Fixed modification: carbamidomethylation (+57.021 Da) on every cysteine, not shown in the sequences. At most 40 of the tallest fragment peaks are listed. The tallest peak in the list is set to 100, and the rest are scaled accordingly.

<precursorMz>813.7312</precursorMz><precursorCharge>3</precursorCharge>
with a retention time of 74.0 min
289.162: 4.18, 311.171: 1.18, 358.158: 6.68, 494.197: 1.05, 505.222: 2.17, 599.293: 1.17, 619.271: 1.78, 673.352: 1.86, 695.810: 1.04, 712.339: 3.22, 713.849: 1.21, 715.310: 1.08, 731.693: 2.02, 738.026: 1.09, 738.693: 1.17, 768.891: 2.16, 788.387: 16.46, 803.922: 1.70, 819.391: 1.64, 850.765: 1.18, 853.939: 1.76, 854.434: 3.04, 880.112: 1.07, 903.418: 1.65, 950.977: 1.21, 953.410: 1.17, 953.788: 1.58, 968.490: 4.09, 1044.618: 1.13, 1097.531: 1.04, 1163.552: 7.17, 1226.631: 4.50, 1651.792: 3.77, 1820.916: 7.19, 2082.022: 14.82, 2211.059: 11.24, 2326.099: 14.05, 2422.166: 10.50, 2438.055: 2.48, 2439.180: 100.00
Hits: {"IDEFNNTIEHPILDPSVTDNR": "99%"}
Chemical formula: C105H163N29O38; Theoretical neutral mass: 2438.1714 Da; Precursor error: +0.2 ppm; Measured neutral mass: 2438.172 Da
Interpreted peaks: 289.162 = y2, 358.158 = b3, 505.222 = b4, 619.271 = b5, 673.352 = y12-H2O++, 712.339 = b12++, 715.310 = b6-H2O, 768.891 = b13++, 788.387 = y7, 853.939 = y15++, 854.434 = y15++ iso1, 903.418 = y8, 1097.531 = y19-NH3++, 1163.552 = y20++, 1226.631 = y11, 1651.792 = b14, 1820.916 = y16, 2082.022 = y18, 2211.059 = y19, 2326.099 = y20, 2439.180 = p

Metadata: Biological source: Flavobacterium johnsoniae. Recorded for this sample: medium: CYE medium. The sample was digested using trypsin. Instrument of acquisition: timsTOF Pro.